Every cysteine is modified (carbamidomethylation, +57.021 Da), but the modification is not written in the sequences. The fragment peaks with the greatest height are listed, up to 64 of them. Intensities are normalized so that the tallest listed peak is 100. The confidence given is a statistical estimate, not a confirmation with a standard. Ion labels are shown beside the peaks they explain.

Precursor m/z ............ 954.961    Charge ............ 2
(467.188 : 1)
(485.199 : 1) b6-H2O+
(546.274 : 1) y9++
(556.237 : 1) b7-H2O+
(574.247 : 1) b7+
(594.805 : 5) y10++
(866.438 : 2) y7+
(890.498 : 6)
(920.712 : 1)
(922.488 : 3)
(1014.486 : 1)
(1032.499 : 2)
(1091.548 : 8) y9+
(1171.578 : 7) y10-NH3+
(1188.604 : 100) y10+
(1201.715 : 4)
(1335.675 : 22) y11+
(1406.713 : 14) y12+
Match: SAADSAAFPPQSSLQFER
How sure: 90%
Mods: none | Formula: C83H125N23O29 | Calculated mass: 1907.9014 Da | Matched intensity: 90% | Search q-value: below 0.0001 | Stretches of unproven order: S1-A6, P10-Q11, S12-R18

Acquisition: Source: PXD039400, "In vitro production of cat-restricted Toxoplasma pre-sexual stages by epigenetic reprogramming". Species listed for the study: Homo sapiens and Toxoplasma gondii RH. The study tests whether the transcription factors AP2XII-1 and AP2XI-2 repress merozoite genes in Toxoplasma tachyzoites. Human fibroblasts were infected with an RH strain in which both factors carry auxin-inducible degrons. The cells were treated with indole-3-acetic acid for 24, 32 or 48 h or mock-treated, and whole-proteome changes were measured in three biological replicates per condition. Enzymatic digestion was performed using trypsin. The experiment used Q Exactive HF as its mass spectrometer.